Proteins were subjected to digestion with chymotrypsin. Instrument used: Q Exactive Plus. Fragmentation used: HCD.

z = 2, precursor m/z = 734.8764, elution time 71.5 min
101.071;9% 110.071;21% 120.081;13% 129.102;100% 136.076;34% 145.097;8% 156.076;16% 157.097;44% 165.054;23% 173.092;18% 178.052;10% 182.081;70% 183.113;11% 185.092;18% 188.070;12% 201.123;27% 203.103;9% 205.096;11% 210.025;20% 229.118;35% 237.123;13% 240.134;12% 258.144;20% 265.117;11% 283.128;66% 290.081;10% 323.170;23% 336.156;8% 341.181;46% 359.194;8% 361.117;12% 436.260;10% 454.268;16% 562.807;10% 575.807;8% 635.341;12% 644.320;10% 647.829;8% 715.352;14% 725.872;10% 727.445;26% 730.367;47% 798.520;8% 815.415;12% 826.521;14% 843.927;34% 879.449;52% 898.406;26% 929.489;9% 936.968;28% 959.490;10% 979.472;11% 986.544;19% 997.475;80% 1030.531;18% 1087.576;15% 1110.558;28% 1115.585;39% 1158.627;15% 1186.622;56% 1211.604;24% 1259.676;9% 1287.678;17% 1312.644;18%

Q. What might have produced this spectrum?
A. GVTTIVRVC[Carbamidomethyl]EATY - 0.99

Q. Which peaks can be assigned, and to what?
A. 129.10 -> a2+; 997.48 -> y8+; 182.08 -> y1+; 283.13 -> y2+; 1186.62 -> b11+; 341.18 -> b4-H2O+; 157.10 -> b2+; 1115.59 -> b10+; 136.08 -> Imm-Y; 1110.56 -> y9+; 201.12 -> internal-VT; 898.41 -> y7+; 727.45 -> b7+; 1211.60 -> y10+; 258.14 -> b3+; 986.54 -> b9+; 173.09 -> internal-AT; 185.09 -> internal-TT-H2O; 1312.64 -> y11+; 1287.68 -> b12+; 454.27 -> b5-H2O+; 1158.63 -> a11+; 240.13 -> b3-H2O+; 361.12 -> internal-C[Carbamidomethyl]EA; 265.12 -> y2-H2O+; 183.11 -> internal-VT-H2O; 979.47 -> y8-H2O+; 290.08 -> internal-C[Carbamidomethyl]E; 725.87 -> parent-H2O++; 203.10 -> internal-TT; 1259.68 -> a12+; 336.16 -> y3-H2O+; 647.83 -> y11-H2O++; 145.10 -> internal-AT-CO; 359.19 -> b4+

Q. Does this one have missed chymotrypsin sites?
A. No missed cleavages.

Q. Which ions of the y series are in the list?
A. y1, y2, y7, y8, y9, y10 and y11.